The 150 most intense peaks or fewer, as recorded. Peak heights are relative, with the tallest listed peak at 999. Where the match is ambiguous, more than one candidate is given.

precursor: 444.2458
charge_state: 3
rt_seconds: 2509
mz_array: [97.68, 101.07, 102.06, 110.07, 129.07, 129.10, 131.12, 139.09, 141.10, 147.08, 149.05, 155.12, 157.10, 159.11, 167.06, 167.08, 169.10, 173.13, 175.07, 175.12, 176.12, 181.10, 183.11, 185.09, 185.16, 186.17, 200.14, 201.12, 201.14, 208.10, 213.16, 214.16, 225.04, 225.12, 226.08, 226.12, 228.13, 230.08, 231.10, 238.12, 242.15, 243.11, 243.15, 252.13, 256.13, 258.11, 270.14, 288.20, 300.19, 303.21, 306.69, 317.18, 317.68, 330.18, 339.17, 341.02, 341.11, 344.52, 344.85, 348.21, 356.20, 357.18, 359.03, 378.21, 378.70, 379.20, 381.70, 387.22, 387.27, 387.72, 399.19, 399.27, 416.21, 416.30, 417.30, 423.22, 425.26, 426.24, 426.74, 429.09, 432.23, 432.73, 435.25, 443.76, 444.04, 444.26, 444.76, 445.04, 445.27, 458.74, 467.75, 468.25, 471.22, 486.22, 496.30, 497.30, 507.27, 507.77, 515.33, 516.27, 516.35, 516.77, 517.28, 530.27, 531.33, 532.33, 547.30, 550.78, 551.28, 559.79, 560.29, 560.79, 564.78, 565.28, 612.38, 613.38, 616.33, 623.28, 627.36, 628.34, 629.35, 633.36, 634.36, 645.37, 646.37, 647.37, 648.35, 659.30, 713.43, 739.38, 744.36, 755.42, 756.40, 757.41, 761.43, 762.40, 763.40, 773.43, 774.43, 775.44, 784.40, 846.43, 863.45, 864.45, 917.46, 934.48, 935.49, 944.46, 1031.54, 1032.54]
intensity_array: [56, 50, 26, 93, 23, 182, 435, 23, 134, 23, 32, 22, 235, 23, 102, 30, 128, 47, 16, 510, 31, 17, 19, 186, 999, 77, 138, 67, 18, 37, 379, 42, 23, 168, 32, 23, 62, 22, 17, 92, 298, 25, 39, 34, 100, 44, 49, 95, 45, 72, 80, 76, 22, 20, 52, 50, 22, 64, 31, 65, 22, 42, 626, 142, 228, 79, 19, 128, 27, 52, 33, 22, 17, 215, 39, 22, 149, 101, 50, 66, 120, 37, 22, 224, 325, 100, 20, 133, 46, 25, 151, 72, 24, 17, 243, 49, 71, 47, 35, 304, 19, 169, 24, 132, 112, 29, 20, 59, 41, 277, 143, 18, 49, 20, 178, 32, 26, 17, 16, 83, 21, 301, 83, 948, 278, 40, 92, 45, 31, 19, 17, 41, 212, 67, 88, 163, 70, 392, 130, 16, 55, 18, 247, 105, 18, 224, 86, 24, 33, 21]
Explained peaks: 102.06 immonium E, 110.07 immonium H, 175.12 y1, 176.12 y1 isotope, 185.16 a2, 186.17 a2 isotope, 213.16 b2, 214.16 b2 isotope, 238.12 int SPA-H2O, 252.13 int PAT-H2O, 256.13 int SPA, 270.14 int PAT, 288.20 y2, 300.19 b3, 317.18 y5++, 317.68 y5++ isotope, 344.52 y9+++, 344.85 y9+++ isotope, 357.18 int SPAT, 381.70 y6++, 399.19 int PATE, 423.22 y7-H2O++, 425.26 y3, 432.23 y7++, 432.73 y7++ isotope, 458.74 y8-H2O++, 467.75 y8++, 496.30 y4, 497.30 y4 isotope, 507.27 y9-H2O++, 507.77 y9-H2O++ isotope, 516.27 y9++, 516.77 y9++ isotope, 517.28 y9++ 2nd isotope, 550.78 y10-H2O++, 551.28 y10-H2O++ isotope, 559.79 y10++, 560.29 y10++ isotope, 560.79 y10++ 2nd isotope, 616.33 y11++, 633.36 y5, 634.36 y5 isotope, 762.40 y6, 763.40 y6 isotope, 846.43 y7-NH3, 863.45 y7, 864.45 y7 isotope, 917.46 y8-NH3, 934.48 y8, 935.49 y8 isotope, 1031.54 y9, 1032.54 y9 isotope
Peptide call: VLSPATEHAHLR
Confidence: 0.99
Mods: none
Calculated mass: 1329.7153 Da
Intensity explained: 40%
Species: Leishmania tarentolae
Neutral mass: 1329.716 Da
Residues whose order the peaks leave open: none

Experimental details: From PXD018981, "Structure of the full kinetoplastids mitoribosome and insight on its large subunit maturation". Organisms in this study: Leishmania tarentolae and Trypanosoma cruzi cruzi. Digest: trypsin. Run on Q Exactive, fragmented with HCD.